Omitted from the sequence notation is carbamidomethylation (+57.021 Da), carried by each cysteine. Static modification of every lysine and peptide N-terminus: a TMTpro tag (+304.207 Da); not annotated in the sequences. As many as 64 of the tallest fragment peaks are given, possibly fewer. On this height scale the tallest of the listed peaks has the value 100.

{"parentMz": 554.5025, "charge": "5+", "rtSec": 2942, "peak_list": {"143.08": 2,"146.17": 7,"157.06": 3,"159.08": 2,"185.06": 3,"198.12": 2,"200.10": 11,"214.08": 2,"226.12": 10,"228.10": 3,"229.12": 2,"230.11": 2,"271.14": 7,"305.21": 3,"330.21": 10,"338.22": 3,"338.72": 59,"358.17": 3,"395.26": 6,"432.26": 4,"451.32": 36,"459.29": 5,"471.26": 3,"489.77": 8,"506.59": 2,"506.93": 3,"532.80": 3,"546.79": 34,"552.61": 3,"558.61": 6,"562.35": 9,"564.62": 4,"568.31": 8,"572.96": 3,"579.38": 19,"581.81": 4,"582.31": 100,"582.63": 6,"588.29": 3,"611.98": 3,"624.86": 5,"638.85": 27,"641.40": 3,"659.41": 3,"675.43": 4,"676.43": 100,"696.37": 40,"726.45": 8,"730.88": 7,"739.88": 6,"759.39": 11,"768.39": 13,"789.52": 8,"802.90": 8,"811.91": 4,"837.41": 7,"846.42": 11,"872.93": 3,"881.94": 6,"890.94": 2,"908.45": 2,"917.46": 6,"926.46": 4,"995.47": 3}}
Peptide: PGPGLHDNAIDSGSSAAQLPQK [0.99]
Precursor error: +0.4 ppm
Share of listed intensity explained: 86%
Bond coverage: 17 of 21
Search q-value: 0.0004
Protein's organism: Mus musculus
Neutral mass: 2767.476 Da
Stretches of unproven order: P1-G2, P3-L5, S15-A16
Peaks accounted for: y3 = 676.43; b9(2+) = 582.31; y3(2+) = 338.72; b11(2+) = 696.37; y1 = 451.32; b8(2+) = 546.79; b10(2+) = 638.85; y2 = 579.38; b13(2+) = 768.39; b13-H2O(2+) = 759.39; b15-H2O(2+) = 846.42; int AQ = 200.10; y3-NH3(2+) = 330.21; int PQ = 226.12; y2-NH3 = 562.35; b5 = 726.45; b7(2+) = 489.77; b14-H2O(2+) = 802.90; y4 = 789.52; int AAQ = 271.14; b12-H2O(2+) = 730.88; b16-H2O(2+) = 881.94; y4(2+) = 395.26; b12(2+) = 739.88; b17-H2O(2+) = 917.46; b2 = 459.29; b17(2+) = 926.46; b6(2+) = 432.26; b14(2+) = 811.91; int SAAQ = 358.17; intact tag = 305.21; y3-NH3 = 659.41; b16(2+) = 890.94; int SAA = 230.11; int SA = 159.08; int ID = 229.12; int PQ-CO = 198.12; int AA = 143.08

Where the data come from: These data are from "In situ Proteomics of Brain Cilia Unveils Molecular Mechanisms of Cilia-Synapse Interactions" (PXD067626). The sample is from Mus musculus. Conditions of this sample: extract: streptavidin-enriched biotinylated proteins; fraction: fraction 8. Protease for the digest: trypsin. Which fragmentation method? HCD.